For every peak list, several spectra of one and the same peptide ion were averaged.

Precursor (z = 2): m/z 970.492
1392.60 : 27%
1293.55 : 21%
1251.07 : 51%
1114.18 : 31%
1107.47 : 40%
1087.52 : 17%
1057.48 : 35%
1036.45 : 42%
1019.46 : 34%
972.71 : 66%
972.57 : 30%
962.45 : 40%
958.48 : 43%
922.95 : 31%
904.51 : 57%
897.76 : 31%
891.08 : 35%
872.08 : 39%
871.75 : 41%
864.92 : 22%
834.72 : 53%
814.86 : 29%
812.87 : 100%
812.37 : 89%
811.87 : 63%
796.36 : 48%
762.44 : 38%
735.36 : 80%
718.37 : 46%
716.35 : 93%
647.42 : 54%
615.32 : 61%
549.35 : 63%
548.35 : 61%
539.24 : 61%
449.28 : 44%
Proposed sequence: VIVHVVDAAADDPVNDYK
Match confidence: 0.99
Bonds covered: 9 of 17
Marked peaks: b4 = 449.28, y4 = 539.24, b5 = 548.35, b6 = 647.42, y6 = 735.36, b7 = 762.44, y15(2+) = 814.86, b9 = 904.51, y9 = 1036.45, y10 = 1107.47, y12 = 1293.55, y13 = 1392.60

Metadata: The biological source of the sample is Zea mays. Fragmentation was done with CID.